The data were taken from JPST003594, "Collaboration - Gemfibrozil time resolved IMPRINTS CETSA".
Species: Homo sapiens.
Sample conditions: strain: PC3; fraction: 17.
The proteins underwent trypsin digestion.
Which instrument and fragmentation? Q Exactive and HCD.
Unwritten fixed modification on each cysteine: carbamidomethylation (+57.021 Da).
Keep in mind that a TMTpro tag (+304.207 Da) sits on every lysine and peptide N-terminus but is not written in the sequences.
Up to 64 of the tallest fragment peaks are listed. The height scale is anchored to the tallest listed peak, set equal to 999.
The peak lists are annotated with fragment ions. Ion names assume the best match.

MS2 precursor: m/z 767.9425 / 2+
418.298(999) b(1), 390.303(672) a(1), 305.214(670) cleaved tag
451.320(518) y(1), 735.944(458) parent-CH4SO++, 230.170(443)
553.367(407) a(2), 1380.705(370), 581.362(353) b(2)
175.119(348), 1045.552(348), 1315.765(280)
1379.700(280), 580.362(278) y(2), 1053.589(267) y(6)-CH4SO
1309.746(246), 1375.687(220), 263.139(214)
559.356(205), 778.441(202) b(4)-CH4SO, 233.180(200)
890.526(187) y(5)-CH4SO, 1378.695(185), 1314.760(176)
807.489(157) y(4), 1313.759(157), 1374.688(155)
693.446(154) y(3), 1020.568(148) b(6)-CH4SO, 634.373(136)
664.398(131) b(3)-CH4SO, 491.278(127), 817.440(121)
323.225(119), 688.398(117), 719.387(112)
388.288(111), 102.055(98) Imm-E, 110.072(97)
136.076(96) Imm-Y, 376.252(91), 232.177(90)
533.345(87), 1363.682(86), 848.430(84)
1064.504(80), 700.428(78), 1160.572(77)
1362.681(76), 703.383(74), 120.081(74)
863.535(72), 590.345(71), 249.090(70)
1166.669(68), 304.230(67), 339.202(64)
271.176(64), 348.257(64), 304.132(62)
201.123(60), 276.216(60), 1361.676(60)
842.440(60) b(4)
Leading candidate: IYM(ox)NLEK (confidence 99%)
Mass error: -1.1 ppm
Explained intensity: 48%
Backbone bonds with an ion: 6 of 6
Species: Homo sapiens